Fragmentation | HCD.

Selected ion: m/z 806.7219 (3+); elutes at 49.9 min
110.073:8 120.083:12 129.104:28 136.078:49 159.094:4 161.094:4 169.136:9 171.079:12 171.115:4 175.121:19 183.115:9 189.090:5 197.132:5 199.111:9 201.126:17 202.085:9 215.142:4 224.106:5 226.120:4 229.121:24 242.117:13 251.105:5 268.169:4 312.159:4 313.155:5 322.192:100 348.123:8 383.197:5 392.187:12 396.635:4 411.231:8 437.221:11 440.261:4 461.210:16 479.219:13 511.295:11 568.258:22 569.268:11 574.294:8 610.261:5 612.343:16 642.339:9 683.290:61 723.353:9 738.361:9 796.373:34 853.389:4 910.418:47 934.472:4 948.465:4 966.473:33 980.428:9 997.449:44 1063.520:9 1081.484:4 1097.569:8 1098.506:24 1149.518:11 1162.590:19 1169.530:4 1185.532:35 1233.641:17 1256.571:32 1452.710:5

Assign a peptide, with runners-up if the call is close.
  IDYSLMKDPVASTSNLDMDFR | 0.99

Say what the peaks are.
ion	m/z
y1 +R	175.121
y2 +F	322.192
y3 +D	437.221
y4 +M	568.258
y5 +D	683.290
y6 +L	796.373
y7 +N	910.418
y8 +S	997.449
y9 +T	1098.506
y10 +S	1185.532
y11 +A	1256.571
y13 +PV	1452.710
b2 +ID	229.121
b3 +Y	392.187
b4 +S	479.219
b6 +LM	723.353
b8 +KD	966.473
b9 +P	1063.520
b10 +V	1162.590
b11 +A	1233.641
y8-NH3	980.428
y9-NH3	1081.484
b4-H2O	461.210
b5-H2O	574.294
b8-H2O	948.465
a2	201.126
internal ST-CO	161.094
internal PV-CO	169.136
internal ST-H2O	171.079
internal VA	171.115
internal ST	189.090
internal PV	197.132
internal SN	202.085
internal YS	251.105
internal PVA	268.169
internal DPV	312.159
internal DPVA	383.197
imm(F)	120.083
imm(Y)	136.078

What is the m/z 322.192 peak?
It is y2 at m/z 322.192: the last 2 residues (FR), charge 1+.